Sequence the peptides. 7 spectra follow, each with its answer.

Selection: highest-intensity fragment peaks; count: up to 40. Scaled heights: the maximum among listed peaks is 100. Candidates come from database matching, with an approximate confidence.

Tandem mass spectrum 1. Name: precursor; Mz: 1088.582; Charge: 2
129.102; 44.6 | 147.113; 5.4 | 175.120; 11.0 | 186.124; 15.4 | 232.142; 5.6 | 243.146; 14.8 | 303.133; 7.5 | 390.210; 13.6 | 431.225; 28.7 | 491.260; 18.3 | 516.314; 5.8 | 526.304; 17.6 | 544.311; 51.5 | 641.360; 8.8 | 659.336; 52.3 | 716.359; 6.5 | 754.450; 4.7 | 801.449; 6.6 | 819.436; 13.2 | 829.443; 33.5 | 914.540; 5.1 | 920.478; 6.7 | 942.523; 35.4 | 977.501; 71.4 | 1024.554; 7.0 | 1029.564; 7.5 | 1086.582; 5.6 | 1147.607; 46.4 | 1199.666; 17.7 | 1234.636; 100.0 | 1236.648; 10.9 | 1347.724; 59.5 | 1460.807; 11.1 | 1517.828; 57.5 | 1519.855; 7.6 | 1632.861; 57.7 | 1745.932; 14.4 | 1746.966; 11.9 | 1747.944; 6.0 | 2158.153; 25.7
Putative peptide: STGGKIDGLISGIGTGGTITGTGR (very high)
Mods: none; Source protein: Cysteine synthase (LOC100834135, A0A0Q3HC79)
Peaks accounted for: {"y1": 175.12, "GK internal": 186.12, "y2": 232.14, "GGK internal": 243.15, "b4": 303.13, "y4": 390.21, "b5": 431.23, "y5": 491.26, "a6": 516.31, "b6-H2O": 526.30, "b6": 544.31, "b7": 659.34, "b8": 716.36, "a9": 801.45, "y9": 819.44, "b9": 829.44, "y10": 920.48, "b10": 942.52, "y11": 977.50, "b11": 1029.56, "b12": 1086.58, "y13": 1147.61, "b13": 1199.67, "y14": 1234.64, "y15": 1347.72, "y16": 1460.81, "y17": 1517.83, "y18": 1632.86, "y19": 1745.93}

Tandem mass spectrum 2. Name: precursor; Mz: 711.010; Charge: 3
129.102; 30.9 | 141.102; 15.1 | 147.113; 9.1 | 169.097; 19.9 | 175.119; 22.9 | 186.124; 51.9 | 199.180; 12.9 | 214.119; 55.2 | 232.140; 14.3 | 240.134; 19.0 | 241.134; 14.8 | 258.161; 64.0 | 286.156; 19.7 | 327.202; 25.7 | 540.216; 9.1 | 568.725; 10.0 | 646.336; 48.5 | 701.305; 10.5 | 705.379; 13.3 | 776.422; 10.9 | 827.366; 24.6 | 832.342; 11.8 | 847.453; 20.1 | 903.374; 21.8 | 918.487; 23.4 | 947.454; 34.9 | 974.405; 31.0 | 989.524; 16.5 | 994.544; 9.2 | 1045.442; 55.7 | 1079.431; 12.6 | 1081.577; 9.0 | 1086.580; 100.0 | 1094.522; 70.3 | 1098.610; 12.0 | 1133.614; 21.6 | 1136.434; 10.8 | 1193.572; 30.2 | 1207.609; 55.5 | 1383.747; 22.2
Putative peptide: KDATEDGDAAAPAAAAAEETKK (high)
Mods: none; Source protein: 40S ribosomal protein S8 (LOC100842054, I1I9Q9)
Peaks accounted for: {"y1-H2O": 129.10, "y1": 147.11, "AAA internal": 214.12, "AAP internal": 240.13, "y6": 705.38, "y7": 776.42, "b8": 832.34, "y8": 847.45, "b9": 903.37, "y9": 918.49, "b10": 974.41, "y10": 989.52, "b11": 1045.44, "y11": 1086.58}

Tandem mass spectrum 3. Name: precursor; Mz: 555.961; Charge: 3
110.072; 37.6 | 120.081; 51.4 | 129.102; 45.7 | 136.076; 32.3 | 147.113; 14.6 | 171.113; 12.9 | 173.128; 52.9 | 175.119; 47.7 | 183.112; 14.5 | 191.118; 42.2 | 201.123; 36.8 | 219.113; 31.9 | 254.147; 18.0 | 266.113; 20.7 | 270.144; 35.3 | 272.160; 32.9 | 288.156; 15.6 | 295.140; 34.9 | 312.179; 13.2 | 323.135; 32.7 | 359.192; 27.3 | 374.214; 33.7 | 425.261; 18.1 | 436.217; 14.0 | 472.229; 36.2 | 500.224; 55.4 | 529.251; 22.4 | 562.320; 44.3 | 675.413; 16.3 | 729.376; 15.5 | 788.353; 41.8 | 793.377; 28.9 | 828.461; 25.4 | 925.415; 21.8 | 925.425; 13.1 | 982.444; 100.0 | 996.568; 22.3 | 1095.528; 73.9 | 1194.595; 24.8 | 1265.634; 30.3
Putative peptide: ISSLAVIGHNANDAQR (very high)
Mods: none; Source protein: Fibronectin type III-like domain-containing protein (LOC100826449, I1IF60)
Peaks accounted for: {"H immonium": 110.07, "AV internal": 171.11, "a2": 173.13, "y1": 175.12, "b2-H2O": 183.11, "b2": 201.12, "b3-H2O": 270.14, "SLA internal": 272.16, "b3": 288.16, "SSLA internal": 359.19, "y3": 374.21, "y8": 925.43, "y9": 982.44, "y10": 1095.53, "y11": 1194.60, "y12": 1265.63}

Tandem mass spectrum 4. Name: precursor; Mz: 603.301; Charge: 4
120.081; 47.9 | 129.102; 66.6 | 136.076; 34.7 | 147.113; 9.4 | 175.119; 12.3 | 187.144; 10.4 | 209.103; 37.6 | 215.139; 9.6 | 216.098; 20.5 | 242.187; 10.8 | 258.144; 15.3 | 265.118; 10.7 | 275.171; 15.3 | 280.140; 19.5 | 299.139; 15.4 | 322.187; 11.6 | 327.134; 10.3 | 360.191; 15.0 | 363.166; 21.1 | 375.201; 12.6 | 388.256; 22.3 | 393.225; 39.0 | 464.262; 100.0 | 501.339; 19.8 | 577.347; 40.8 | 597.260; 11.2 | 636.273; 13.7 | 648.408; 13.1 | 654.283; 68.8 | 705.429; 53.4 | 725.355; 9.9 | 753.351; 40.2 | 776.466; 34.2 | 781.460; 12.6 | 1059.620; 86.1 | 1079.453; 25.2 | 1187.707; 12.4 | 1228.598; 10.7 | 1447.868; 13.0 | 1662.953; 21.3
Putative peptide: LTYYTPEYETKDTDILAAFR (high)
Mods: none
Peaks accounted for: {"F immonium": 120.08, "Y immonium": 136.08, "y1": 175.12, "a2": 187.14, "b2": 215.14, "y2": 322.19, "b3-H2O": 360.19, "y3": 393.23, "y4": 464.26, "y5": 577.35}

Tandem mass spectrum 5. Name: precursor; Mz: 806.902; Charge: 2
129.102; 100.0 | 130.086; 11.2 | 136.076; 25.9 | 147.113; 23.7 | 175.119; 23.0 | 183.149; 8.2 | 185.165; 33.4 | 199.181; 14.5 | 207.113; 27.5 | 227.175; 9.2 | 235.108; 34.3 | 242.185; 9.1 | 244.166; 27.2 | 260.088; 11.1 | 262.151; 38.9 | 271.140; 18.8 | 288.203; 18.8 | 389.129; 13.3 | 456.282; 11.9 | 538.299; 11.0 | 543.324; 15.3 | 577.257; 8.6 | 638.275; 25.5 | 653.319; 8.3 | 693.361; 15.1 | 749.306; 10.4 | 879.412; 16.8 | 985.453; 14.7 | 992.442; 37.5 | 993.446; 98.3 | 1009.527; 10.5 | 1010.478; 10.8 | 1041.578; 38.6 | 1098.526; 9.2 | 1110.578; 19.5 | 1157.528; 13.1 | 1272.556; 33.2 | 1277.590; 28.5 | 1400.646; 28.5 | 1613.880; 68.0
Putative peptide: VIKDFMIQGGDFDK (very high)
Mods: none; Source protein: Peptidyl-prolyl cis-trans isomerase (LOC100840120, I1HN82)
Peaks accounted for: {"y1-H2O": 129.10, "y1-NH3": 130.09, "y1": 147.11, "a2": 185.17, "b4": 456.28, "y6": 638.28, "y7-NH3": 749.31, "y8": 879.41, "y9-H2O": 992.44, "y9-NH3": 993.45, "y9": 1010.48, "y10": 1157.53, "y11": 1272.56, "y12": 1400.65}

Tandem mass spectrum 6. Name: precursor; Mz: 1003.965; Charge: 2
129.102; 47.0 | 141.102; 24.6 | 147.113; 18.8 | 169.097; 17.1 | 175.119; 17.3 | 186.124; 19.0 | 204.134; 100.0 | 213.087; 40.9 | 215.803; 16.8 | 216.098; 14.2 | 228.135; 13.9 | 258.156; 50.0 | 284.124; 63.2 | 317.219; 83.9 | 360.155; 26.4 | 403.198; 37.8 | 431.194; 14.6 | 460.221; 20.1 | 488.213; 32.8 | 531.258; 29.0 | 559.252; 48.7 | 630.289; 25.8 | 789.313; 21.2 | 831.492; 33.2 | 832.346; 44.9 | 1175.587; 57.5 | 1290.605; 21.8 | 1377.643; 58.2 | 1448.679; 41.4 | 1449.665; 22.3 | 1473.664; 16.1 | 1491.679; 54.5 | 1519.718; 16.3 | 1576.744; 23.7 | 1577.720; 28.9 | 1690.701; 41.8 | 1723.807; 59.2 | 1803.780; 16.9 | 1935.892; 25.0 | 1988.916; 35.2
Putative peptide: APDFGAASDGDGDRNMIIGK (very high)
Mods: none; Source protein: phosphoglucomutase (alpha-D-glucose-1,6-bisphosphate-dependent) (LOC100838190, A0A0Q3JDL9)
Peaks accounted for: {"y1-H2O": 129.10, "a2": 141.10, "y1": 147.11, "b2": 169.10, "y2-H2O": 186.12, "y2": 204.13, "PD internal": 213.09, "b3": 284.12, "y3": 317.22, "PDF internal": 360.16, "a4": 403.20, "b4": 431.19, "a5": 460.22, "b5": 488.21, "a6": 531.26, "b6": 559.25, "b7": 630.29, "b16²⁺": 789.31, "y7": 831.49, "b9": 832.35, "y11": 1175.59, "y12": 1290.61, "y13": 1377.64, "y14": 1448.68, "y15": 1519.72, "y16": 1576.74, "b17": 1690.70, "y17": 1723.81, "b18": 1803.78, "y19": 1935.89}

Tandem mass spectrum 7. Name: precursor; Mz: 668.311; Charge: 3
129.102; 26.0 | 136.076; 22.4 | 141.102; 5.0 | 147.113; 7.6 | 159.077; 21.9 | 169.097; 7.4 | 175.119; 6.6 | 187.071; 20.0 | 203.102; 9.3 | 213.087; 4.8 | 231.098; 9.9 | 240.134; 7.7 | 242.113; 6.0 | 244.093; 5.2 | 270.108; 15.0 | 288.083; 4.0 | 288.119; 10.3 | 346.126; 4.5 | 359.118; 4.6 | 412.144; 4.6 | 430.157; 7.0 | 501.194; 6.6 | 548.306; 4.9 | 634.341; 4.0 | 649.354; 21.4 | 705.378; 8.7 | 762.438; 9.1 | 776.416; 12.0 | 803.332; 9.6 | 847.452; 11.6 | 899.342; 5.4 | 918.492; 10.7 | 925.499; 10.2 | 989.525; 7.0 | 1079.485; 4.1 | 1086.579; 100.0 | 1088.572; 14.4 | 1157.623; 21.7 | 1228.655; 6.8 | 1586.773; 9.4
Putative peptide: DATEDGDAAAPAAAAAEETKK (very high)
Mods: none; Source protein: 40S ribosomal protein S8 (LOC100842054, I1I9Q9)
Peaks accounted for: {"y1-H2O": 129.10, "AP-CO internal": 141.10, "y1": 147.11, "a2": 159.08, "AP internal": 169.10, "b2": 187.07, "TE-CO internal": 203.10, "TE-H2O internal": 213.09, "TE internal": 231.10, "AAP internal": 240.13, "GDA internal": 244.09, "b3-H2O": 270.11, "DGD internal": 288.08, "b3": 288.12, "TED internal": 346.13, "DGDA internal": 359.12, "y5": 634.34, "y6": 705.38, "y7": 776.42, "y8": 847.45, "b10-H2O": 899.34, "y9": 918.49, "y10": 989.53, "y11": 1086.58, "y12": 1157.62, "y13": 1228.66, "y17": 1586.77}

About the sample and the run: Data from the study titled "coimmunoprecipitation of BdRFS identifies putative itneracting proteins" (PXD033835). Source species: Brachypodium distachyon. The study looks for proteins that interact with the Brachypodium distachyon Regulator of Stress and Flowering protein (BdRFS) in healthy leaf tissue. An N-terminally His-SUMO-tagged BdRFS, truncated by its first 45 residues to make it soluble, was used as bait for co-immunoprecipitation, and the eluted proteins were identified by LC-MS/MS. Enzyme used for proteolysis: trypsin. What were the spectra measured on? Q Exactive HF. The software merged each recognised isotope cluster into one peak at charge 1.